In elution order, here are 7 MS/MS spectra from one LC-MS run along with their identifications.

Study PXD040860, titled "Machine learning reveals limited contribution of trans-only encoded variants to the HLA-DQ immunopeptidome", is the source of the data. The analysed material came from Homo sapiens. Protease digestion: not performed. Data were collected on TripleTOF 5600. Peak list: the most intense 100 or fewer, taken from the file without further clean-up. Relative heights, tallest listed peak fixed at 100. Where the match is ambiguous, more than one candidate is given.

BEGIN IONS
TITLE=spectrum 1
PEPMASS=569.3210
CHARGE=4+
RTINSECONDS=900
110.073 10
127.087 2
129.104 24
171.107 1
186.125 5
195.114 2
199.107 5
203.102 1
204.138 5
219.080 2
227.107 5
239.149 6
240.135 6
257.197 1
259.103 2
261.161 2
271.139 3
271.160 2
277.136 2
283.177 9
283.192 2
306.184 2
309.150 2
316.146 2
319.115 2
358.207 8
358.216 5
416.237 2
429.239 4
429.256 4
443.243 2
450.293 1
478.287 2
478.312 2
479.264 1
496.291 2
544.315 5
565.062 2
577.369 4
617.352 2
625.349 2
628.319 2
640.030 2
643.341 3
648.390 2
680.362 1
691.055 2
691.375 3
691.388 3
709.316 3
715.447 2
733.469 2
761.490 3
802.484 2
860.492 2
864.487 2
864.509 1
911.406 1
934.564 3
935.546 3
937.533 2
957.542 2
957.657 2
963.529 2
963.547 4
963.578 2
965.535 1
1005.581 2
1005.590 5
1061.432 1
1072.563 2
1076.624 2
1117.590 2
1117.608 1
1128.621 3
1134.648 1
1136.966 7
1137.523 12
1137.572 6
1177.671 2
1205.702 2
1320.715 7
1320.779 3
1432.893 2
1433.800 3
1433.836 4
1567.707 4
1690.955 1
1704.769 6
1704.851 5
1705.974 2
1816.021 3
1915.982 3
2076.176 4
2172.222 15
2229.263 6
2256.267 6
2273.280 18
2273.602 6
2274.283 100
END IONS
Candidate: TPEQKKELSDIAHRIVAPGKG
Est. probability: 99%
Modified residues: none
Matched intensity: 17%
From protein: Fructose-bisphosphate aldolase A (ALDOA, P04075)
Matched peaks: 204.138 [y2]; 261.161 [y3]; 358.207 [y4]; 429.239 [y5]; 934.564 [y9]; 1005.590 [y10]; 617.352 [y12^2+]; 1320.715 [y13]; 1433.836 [y14]; 1690.955 [y16]; 2076.176 [y19]; 199.107 [b2]; 691.055 [b19^3+]; 186.125 [y2-H2O]; 965.535 [y18-NH3^2+]; 937.533 [b8-NH3]; 171.107 [a2]; 565.062 [prec-NH3^4+]; 110.073 [imm H]; 691.388 [b19^3+ M+1]

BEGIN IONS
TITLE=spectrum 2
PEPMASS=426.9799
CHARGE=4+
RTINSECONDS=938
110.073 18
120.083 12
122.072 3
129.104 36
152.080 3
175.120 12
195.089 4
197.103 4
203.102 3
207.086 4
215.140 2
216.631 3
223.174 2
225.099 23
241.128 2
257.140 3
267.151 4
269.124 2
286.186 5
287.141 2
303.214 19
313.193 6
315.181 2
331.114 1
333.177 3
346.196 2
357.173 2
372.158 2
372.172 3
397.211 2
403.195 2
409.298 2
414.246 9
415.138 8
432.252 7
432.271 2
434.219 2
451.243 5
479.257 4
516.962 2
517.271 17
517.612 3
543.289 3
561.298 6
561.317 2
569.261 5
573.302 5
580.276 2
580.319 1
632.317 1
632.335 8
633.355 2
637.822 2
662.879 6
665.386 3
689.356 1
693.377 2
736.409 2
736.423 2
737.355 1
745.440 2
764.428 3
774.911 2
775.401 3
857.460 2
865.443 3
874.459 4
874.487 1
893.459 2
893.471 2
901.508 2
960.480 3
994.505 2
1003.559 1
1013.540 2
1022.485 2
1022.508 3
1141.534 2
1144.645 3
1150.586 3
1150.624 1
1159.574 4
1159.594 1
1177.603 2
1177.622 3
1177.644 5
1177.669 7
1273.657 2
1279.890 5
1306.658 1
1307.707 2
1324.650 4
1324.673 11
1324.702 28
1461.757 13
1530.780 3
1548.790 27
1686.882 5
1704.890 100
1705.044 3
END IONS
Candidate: GVSHFFRELAEEKR
Est. probability: 99%
Modified residues: none
Matched intensity: 65%
From protein: Ferritin light chain (FTL, P02792)
Matched peaks: 175.120 [y1]; 303.214 [y2]; 432.252 [y3]; 216.631 [y3^2+]; 561.298 [y4]; 632.335 [y5]; 745.440 [y6]; 874.459 [y7]; 1177.622 [y9]; 1324.702 [y10]; 1461.757 [y11]; 1548.790 [y12]; 774.911 [y12^2+]; 960.480 [b8]; 1273.657 [b11]; 1530.780 [b13]; 286.186 [y2-NH3]; 414.246 [y3-H2O]; 543.289 [y4-H2O]; 857.460 [y7-NH3]; 1013.540 [y8-NH3]; 1159.594 [y9-H2O]; 580.319 [y9-H2O^2+]; 1306.658 [y10-H2O]; 1307.707 [y10-NH3]; 129.104 [a2]; 1704.890 [prec]; 197.103 [SH-CO internal]; 207.086 [SH-H2O internal]; 225.099 [SH internal]; 372.172 [SHF internal]; 451.243 [FFR internal]; 110.073 [imm H]; 120.083 [imm F]; 775.401 [y12^2+ M+1]

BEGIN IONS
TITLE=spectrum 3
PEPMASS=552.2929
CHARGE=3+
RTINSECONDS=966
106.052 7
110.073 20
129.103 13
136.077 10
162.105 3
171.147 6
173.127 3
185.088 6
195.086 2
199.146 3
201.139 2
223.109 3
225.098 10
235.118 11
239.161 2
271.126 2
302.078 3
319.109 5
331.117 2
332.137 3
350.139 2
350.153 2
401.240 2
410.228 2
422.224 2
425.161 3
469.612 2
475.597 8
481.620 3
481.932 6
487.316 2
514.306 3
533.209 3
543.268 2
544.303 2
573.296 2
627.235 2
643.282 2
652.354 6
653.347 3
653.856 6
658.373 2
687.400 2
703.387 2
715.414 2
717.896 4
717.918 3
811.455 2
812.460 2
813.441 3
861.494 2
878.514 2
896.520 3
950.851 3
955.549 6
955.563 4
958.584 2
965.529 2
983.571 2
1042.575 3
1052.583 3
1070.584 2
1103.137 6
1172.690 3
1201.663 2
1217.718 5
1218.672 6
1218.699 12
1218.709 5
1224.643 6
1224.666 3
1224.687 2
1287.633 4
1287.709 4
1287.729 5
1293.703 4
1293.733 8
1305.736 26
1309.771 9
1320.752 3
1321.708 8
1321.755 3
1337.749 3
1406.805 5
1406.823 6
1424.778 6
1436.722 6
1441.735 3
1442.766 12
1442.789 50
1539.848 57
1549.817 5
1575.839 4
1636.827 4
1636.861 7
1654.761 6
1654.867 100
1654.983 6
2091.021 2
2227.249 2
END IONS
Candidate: DPHSPSRFRVIGSLS
Est. probability: 98%
Modified residues: none
Matched intensity: 49%
From protein: Endothelin-converting enzyme 1 (ECE1, P42892)
Matched peaks: 106.052 [y1]; 878.514 [y8]; 1218.699 [y11]; 1305.736 [y12]; 653.347 [y12^2+]; 1442.789 [y13]; 1539.848 [y14]; 350.139 [b3]; 1436.722 [b13]; 1549.817 [b14]; 861.494 [y8-NH3]; 1201.663 [y11-NH3]; 1287.709 [y12-H2O]; 1424.778 [y13-H2O]; 332.137 [b3-H2O]; 185.088 [a2]; 1654.867 [prec]; 110.073 [imm H]

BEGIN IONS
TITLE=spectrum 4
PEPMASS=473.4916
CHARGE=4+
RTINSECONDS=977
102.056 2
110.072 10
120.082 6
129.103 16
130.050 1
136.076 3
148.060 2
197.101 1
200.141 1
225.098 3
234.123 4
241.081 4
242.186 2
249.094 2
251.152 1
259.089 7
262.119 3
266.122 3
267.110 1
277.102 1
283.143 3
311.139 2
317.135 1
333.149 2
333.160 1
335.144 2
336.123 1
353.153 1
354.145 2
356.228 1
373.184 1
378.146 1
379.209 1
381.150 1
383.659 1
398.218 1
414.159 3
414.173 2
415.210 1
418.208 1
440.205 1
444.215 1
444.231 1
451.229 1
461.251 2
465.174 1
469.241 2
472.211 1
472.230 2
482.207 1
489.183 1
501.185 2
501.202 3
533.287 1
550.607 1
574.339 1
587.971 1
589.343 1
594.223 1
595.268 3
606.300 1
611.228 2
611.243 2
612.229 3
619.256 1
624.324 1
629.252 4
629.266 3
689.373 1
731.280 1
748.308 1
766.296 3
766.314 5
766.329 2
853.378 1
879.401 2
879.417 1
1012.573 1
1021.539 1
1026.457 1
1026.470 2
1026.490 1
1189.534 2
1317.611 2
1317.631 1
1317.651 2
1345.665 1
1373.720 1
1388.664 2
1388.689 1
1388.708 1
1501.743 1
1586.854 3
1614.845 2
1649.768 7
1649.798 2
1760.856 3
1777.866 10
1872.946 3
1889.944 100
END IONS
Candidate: LKNFAKYFLHQSHEE
Est. probability: 99%
Modified residues: none
Matched intensity: 35%
From protein: Ferritin heavy chain (FTH1, P02794)
Matched peaks: 148.060 [y1]; 277.102 [y2]; 414.159 [y3]; 501.202 [y4]; 629.252 [y5]; 766.314 [y6]; 383.659 [y6^2+]; 879.401 [y7]; 440.205 [y7^2+]; 1026.470 [y8]; 1189.534 [y9]; 595.268 [y9^2+]; 1317.631 [y10]; 1388.664 [y11]; 1649.768 [y13]; 550.607 [y13^3+]; 1777.866 [y14]; 242.186 [b2]; 356.228 [b3]; 574.339 [b5]; 1012.573 [b8]; 1614.845 [b13]; 130.050 [y1-H2O]; 259.089 [y2-H2O]; 611.243 [y5-H2O]; 612.229 [y5-NH3]; 748.308 [y6-H2O]; 1760.856 [y14-NH3]; 1373.720 [b11-NH3]; 1586.854 [a13]; 469.241 [prec-NH3^4+]; 333.160 [NFA internal]; 335.144 [HQS-H2O internal]; 353.153 [HQS internal]; 354.145 [SHE internal]; 379.209 [LHQ internal]; 398.218 [FLH internal]; 461.251 [KNFA internal]; 482.207 [QSHE internal]; 102.056 [imm E]; 110.072 [imm H]; 120.082 [imm F]; 136.076 [imm Y]

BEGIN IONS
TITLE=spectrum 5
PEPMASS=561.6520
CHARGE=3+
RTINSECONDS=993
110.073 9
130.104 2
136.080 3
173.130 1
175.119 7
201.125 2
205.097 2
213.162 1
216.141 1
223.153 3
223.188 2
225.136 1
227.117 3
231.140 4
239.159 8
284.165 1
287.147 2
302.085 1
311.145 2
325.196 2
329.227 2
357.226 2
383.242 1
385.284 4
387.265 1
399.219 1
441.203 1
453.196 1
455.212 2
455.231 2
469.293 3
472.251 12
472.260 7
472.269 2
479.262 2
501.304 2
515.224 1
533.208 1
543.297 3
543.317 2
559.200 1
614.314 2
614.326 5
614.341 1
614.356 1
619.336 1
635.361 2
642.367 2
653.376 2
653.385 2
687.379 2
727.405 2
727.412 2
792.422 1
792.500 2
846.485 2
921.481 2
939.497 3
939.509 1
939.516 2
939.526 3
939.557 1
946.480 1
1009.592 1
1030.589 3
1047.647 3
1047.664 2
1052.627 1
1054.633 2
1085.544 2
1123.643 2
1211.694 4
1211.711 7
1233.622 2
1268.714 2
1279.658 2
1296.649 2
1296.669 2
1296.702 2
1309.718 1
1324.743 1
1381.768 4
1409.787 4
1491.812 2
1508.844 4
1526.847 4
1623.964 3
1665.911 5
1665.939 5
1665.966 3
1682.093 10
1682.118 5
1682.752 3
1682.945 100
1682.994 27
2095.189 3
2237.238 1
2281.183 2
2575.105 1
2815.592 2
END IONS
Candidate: RSIDAALFREHLVR
Est. probability: 99%
Modified residues: none
Matched intensity: 49%
From protein: Proline-rich transmembrane protein 3 (PRRT3, Q5FWE3)
Matched peaks: 175.119 [y1]; 387.265 [y3]; 653.376 [y5]; 1211.694 [y10]; 1526.847 [y13]; 357.226 [b3]; 472.251 [b4]; 543.297 [b5]; 614.326 [b6]; 727.412 [b7]; 1030.589 [b9]; 1296.669 [b11]; 1409.787 [b12]; 1508.844 [b13]; 635.361 [y5-H2O]; 939.516 [y7-NH3]; 1052.627 [y8-NH3]; 1123.643 [y9-NH3]; 1309.718 [y11-NH3]; 227.117 [b2-NH3]; 455.231 [b4-NH3]; 1279.658 [b11-NH3]; 1491.812 [b13-NH3]; 216.141 [a2]; 329.227 [a3]; 1381.768 [a12]; 1682.945 [prec]; 479.262 [EHLV internal]; 110.073 [imm H]

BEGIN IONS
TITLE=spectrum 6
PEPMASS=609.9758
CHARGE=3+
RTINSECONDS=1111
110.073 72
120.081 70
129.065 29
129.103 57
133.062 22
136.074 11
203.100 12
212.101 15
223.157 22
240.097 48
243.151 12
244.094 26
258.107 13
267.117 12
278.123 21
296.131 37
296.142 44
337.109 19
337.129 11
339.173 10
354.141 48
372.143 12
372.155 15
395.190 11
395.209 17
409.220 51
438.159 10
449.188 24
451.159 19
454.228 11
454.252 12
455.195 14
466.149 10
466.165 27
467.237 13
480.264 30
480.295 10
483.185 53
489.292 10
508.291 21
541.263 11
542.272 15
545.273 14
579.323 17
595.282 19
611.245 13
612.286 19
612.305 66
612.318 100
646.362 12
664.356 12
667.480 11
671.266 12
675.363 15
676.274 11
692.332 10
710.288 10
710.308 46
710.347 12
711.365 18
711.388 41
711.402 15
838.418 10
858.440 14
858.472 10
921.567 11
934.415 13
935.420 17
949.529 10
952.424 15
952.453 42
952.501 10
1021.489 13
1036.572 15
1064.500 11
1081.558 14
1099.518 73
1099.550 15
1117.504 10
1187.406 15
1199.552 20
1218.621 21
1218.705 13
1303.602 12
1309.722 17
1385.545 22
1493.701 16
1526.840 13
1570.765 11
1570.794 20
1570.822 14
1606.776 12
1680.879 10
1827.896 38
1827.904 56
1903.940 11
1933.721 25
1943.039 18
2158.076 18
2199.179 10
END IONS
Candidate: EQNEQVKNFVASHIAN
Est. probability: 99%
Modified residues: none
Matched intensity: 44%
From protein: Apolipoprotein B-100 (APOB, P04114)
Matched peaks: 133.062 [y1]; 454.252 [y4]; 541.263 [y5]; 612.305 [y6]; 711.388 [y7]; 858.440 [y8]; 664.356 [y12^2+]; 1570.794 [y14]; 258.107 [b2]; 372.155 [b3]; 1117.504 [b9]; 595.282 [y6-NH3]; 542.272 [y10-NH3^2+]; 1309.722 [y12-H2O]; 1680.879 [y15-H2O]; 240.097 [b2-H2O]; 354.141 [b3-H2O]; 483.185 [b4-H2O]; 710.308 [b6-H2O]; 838.418 [b7-H2O]; 952.453 [b8-H2O]; 1099.518 [b9-H2O]; 1199.552 [b10-NH3]; 1493.701 [b13-H2O]; 1606.776 [b14-H2O]; 1827.896 [prec]; 278.123 [ASH-H2O internal]; 296.131 [ASH internal]; 409.220 [ASHI internal]; 110.073 [imm H]; 120.081 [imm F]

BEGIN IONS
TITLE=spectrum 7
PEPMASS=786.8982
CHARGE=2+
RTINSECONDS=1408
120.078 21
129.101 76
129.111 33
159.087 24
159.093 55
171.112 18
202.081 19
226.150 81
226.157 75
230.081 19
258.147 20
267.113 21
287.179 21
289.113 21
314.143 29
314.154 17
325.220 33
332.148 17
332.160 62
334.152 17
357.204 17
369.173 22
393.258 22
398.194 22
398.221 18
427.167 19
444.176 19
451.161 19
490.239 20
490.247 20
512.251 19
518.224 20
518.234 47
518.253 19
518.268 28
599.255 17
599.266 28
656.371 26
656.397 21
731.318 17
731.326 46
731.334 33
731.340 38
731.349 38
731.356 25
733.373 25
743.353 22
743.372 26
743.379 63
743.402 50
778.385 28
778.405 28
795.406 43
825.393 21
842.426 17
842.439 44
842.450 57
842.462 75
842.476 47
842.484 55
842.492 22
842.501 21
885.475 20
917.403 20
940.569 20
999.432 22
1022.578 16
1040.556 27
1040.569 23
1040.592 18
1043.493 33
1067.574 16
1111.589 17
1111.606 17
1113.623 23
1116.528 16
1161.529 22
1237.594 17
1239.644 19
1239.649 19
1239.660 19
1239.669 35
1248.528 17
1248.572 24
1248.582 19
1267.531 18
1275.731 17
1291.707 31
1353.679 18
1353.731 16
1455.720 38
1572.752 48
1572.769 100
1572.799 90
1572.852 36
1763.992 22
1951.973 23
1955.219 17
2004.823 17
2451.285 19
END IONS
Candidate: VPKPSFWPTAQNSGG
Est. probability: 99%
Modified residues: none
Matched intensity: 19%
From protein: Interleukin-21 receptor (IL21R, Q9HBE5)
Matched peaks: 731.334 [y8]; 917.403 [y9]; 1248.572 [y12]; 325.220 [b3]; 656.371 [b6]; 842.450 [b7]; 1040.556 [b9]; 1111.589 [b10]; 1239.649 [b11]; 1353.679 [b12]; 202.081 [y3-H2O]; 444.176 [y5-H2O]; 1455.720 [y14-H2O]; 778.385 [prec-NH3^2+]; 1572.769 [prec]; 120.078 [imm F]; 159.093 [imm W]